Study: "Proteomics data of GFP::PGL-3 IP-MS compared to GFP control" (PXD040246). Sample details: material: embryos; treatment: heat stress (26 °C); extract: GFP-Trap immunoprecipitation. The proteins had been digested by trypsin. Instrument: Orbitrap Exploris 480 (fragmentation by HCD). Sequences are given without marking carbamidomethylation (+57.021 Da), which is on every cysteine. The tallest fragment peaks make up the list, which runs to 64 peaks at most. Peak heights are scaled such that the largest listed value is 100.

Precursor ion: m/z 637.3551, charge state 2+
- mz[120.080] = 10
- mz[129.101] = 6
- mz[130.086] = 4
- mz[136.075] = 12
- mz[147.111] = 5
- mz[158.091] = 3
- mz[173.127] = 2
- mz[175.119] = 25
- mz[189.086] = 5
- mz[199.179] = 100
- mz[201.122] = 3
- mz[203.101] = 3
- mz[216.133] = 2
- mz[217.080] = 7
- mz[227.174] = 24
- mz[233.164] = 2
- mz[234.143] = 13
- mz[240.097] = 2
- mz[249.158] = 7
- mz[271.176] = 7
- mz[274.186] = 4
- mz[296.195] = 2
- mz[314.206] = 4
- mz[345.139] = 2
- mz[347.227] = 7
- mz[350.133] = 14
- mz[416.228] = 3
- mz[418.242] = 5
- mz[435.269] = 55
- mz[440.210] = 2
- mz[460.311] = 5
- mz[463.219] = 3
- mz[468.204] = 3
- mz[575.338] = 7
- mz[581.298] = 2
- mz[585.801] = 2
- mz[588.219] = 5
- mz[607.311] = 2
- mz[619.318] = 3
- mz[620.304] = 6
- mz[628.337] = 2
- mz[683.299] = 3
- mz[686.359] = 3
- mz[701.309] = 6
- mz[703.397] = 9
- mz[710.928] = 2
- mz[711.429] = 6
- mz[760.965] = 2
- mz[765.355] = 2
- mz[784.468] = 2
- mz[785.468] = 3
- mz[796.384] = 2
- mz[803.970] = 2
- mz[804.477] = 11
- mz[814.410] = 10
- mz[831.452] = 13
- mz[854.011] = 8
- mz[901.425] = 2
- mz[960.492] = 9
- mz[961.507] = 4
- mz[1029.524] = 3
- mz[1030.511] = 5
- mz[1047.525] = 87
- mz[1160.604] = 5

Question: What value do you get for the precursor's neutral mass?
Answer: A neutral mass of 1272.696 Da follows from (m/z − 1.00728) × 2.

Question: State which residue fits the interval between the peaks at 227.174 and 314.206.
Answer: The spacing of 87.032 matches serine (S), whose residue mass is 87.032.

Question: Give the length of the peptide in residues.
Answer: It contains 11 residues.

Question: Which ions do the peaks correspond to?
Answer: y1 +K (147.111); y2 +S (234.143); y3 +L (347.227); y4 +L (460.311); y5 +D (575.338); y6 +Q (703.397); y7 +Q (831.452); y7^2 (416.228); y8 +E (960.492); y9 +S (1047.525); y10 +I (1160.604); b2 +LI (227.174); b3 +S (314.206); y1-H2O (129.101); y1-NH3 (130.086); y2-H2O (216.133); y9-H2O (1029.524); y9-NH3 (1030.511); b3-H2O (296.195); b7-H2O (796.384); a2 (199.179); precursor-H2O^2 (628.337); internal IS-CO (173.127); internal SE-CO (189.086); internal IS (201.122); internal SE (217.080); internal SEQ (345.139)

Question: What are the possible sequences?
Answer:
  LISEQQDLLSK (confidence 0.99)

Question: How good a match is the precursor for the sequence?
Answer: That is an error of +2.4 ppm, since the calculated m/z is 637.3535.

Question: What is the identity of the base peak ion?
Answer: That's a2 at m/z 199.179, in other words the first 2 residues (LI), charge 1+, minus CO.

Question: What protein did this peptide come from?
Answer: Nuclear cap-binding protein subunit 1 (ncbp-1, O01763), residues 108 to 118.